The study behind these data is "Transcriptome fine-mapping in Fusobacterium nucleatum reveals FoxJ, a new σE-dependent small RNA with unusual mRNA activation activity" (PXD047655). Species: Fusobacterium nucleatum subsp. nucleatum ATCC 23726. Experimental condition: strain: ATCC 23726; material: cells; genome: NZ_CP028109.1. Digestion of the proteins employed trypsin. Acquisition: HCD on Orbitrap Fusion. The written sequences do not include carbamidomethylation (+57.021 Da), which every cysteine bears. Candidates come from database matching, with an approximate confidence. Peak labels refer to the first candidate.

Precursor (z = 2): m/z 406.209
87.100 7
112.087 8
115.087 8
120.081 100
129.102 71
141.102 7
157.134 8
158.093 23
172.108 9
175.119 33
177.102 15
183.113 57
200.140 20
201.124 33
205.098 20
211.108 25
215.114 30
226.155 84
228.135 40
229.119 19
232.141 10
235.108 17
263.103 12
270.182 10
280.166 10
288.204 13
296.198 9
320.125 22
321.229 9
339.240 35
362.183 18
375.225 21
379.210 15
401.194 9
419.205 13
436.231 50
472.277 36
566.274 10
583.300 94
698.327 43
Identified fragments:
R-NH3 immonium 112.087
F immonium 120.081
y1-NH3 158.093
y1 175.119
int FG-CO 177.102
a2 201.124
int FG 205.098
b2-H2O 211.108
y2-NH3 215.114
b2 229.119
y2 232.141
int DF-CO 235.108
int DF 263.103
int DFG 320.125
y3-NH3 362.183
y3 379.210
y4-NH3 419.205
y4 436.231
y5-NH3 566.274
y5 583.300
y6 698.327
ID: IDFGFGR
Confidence: 0.99
Elemental formula: C38H54N10O10 | Calculated monoisotopic mass: 810.4024 Da | Bonds covered: 6 of 6 | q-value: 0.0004 | From protein: Putative alanine racemase (HMPREF0397_1525, D5RE90) | Protein positions: 129-135 | Neutral mass: 810.403 Da | Stretches of unproven order: none